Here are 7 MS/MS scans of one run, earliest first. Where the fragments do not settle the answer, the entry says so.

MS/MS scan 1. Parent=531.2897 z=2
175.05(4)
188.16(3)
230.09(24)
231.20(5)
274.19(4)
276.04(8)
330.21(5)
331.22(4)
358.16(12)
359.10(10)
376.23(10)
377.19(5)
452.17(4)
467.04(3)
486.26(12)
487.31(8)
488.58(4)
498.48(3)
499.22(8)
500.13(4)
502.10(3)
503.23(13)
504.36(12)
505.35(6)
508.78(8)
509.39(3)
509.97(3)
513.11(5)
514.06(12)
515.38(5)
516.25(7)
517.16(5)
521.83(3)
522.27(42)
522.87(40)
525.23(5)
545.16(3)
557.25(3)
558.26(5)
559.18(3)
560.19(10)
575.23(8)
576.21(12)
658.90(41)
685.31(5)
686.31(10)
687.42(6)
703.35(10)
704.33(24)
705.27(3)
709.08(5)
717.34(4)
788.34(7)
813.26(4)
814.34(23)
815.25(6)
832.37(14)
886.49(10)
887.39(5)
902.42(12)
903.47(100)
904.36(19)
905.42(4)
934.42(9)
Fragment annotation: -
Call: unknown

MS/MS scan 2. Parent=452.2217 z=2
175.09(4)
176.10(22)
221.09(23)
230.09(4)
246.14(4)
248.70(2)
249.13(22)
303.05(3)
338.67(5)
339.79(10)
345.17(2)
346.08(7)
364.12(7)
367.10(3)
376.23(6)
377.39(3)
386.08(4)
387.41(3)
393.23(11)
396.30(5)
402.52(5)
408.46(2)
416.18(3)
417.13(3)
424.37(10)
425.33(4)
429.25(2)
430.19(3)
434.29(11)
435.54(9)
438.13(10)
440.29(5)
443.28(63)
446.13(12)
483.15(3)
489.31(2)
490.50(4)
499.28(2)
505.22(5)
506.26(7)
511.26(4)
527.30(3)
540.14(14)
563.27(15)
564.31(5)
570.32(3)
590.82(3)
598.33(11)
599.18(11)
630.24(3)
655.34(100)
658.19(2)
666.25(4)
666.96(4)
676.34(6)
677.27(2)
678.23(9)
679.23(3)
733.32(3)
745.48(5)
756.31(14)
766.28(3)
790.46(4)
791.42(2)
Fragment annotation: -
Call: no peptide assigned

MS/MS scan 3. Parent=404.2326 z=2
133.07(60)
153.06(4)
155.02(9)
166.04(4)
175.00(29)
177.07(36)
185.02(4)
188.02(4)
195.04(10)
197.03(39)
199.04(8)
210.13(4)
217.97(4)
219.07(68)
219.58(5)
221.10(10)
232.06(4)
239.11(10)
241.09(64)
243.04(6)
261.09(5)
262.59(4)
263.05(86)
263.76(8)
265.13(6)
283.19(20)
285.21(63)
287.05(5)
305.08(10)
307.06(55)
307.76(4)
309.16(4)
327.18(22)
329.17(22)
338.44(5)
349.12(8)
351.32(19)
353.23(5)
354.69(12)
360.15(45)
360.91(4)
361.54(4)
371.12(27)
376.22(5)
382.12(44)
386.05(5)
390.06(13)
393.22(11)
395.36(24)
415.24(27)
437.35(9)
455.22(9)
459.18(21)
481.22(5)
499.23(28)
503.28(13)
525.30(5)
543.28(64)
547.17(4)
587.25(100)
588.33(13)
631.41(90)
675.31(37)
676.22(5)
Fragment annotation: -
Call: no peptide assigned

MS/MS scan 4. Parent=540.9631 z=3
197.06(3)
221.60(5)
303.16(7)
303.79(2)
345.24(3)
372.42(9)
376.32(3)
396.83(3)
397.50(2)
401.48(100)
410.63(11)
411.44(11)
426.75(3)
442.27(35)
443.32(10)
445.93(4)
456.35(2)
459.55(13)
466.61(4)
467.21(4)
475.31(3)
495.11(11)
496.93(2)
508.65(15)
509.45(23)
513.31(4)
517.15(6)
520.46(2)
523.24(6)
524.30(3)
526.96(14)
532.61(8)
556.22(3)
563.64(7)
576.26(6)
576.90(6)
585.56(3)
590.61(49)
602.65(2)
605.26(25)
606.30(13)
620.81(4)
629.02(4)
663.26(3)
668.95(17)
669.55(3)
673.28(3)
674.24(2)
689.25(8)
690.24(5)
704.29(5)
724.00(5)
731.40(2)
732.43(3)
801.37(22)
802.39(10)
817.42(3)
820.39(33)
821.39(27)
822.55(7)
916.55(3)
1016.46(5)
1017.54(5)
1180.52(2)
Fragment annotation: -
Call: unassigned

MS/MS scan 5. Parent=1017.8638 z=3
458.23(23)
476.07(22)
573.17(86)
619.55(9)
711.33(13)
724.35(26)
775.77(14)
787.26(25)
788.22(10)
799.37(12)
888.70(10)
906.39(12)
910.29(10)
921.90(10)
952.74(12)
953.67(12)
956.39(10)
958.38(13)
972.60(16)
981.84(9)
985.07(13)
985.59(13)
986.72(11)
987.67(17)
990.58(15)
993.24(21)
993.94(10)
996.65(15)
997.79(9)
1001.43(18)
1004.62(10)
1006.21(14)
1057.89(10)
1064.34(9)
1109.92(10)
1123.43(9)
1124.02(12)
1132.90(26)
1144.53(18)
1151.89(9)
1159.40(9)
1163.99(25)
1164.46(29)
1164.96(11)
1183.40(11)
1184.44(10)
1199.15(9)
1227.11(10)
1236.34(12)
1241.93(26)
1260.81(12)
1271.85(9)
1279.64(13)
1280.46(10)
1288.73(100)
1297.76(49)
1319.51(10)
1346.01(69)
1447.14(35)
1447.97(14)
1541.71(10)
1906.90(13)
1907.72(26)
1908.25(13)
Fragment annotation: -
Call: none found

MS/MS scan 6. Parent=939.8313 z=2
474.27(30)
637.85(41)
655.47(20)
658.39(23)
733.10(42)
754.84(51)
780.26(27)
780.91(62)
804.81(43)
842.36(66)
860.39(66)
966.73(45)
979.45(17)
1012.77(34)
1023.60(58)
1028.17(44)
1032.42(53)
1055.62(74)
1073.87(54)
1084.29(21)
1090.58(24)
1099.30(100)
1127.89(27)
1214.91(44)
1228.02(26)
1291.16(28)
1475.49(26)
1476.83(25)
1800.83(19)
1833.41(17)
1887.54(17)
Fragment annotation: -
Call: no reliable match

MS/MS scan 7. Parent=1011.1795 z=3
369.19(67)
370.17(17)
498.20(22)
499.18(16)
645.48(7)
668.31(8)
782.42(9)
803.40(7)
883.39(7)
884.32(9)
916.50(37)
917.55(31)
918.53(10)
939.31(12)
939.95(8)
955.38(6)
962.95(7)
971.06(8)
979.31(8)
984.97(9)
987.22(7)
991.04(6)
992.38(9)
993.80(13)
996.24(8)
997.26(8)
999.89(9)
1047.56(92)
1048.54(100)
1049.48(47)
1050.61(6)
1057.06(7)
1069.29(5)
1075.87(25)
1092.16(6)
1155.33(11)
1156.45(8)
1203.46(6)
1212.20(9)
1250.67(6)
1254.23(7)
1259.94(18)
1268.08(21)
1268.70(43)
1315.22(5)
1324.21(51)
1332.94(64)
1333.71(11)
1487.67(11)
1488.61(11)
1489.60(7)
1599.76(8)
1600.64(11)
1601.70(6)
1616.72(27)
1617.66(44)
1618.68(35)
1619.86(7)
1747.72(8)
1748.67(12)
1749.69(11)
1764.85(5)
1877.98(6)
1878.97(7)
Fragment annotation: 369.19 = y3, 498.20 = y4, 668.31 = y6, 782.42 = y7, 883.39 = y8, 1268.70 = y12, 645.48 = b4, 803.40 = b6, 916.50 = b7, 1047.56 = b8, 939.31 = b16++, 1268.08 = b23++, 370.17 = y3 M+1
Call: [+229.1629]-NSTLSALMPSETSSQISNATNGIEPPR
How sure: probable
Other contenders: none
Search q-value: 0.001

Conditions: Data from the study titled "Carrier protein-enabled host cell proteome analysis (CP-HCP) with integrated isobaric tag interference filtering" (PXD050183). The sample material stems from Escherichia coli. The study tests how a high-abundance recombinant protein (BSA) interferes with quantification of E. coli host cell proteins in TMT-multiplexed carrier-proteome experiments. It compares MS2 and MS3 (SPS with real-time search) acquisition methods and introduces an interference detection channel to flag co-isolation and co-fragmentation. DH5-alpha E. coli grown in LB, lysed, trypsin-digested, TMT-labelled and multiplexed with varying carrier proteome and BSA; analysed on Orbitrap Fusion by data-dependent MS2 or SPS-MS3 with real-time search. Conditions of this sample: strain: DH5-alpha; material: cell lysate digest; medium: LB broth. Digestion of the proteins employed trypsin. Note that the data were acquired on Orbitrap Fusion with CID fragmentation. Expect fragment mass errors of up to 0.5 m/z.